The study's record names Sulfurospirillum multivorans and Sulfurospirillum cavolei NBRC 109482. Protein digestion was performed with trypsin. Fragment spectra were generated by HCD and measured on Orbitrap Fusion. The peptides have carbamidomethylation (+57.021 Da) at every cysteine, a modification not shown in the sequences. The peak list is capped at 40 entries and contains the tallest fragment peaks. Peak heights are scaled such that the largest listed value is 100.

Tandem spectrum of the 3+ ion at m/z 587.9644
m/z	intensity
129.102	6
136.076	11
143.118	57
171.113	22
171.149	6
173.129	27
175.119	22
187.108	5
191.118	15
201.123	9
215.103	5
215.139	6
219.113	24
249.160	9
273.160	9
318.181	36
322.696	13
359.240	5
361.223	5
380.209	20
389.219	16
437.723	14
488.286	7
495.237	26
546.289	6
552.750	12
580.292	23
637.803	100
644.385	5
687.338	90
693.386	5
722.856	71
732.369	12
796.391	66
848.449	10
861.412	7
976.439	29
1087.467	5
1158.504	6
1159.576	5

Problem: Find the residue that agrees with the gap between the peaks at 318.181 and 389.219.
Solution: The distance between the peaks is 71.038, which fits the residue mass of alanine (A), 71.037.

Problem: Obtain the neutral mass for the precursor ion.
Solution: 1760.871 Da, which is the difference m/z − 1.00728 multiplied by 3.

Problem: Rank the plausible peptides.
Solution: GIFAVVADDDDREAIR (99%)

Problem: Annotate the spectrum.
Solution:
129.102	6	?
136.076	11	?
143.118	57	a2
171.113	22	b2
171.149	6	?
173.129	27	?
175.119	22	y1
187.108	5	?
191.118	15	int. FA-CO
201.123	9	?
215.103	5	?
215.139	6	?
219.113	24	int. FA
249.160	9	?
273.160	9	?
318.181	36	b3
322.696	13	y5++
359.240	5	y3
361.223	5	a4
380.209	20	y6++
389.219	16	b4
437.723	14	y7++
488.286	7	b5
495.237	26	y8++
546.289	6	?
552.750	12	y9++
580.292	23	?
637.803	100	b12++
644.385	5	y5
687.338	90	y12++
693.386	5	?
722.856	71	y13++
732.369	12	?
796.391	66	y14++
848.449	10	?
861.412	7	?
976.439	29	?
1087.467	5	y9-NH3
1158.504	6	y10-NH3
1159.576	5	?

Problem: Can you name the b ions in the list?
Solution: b2, b3, b4, b5 and b12.

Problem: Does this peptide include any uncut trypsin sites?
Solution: 1, namely after R12.

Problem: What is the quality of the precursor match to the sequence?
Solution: m/z calculated: 587.9637. Resulting error: +1.2 ppm.

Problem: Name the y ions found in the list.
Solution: y1, y3, y5, y6, y7, y8, y9, y12, y13 and y14.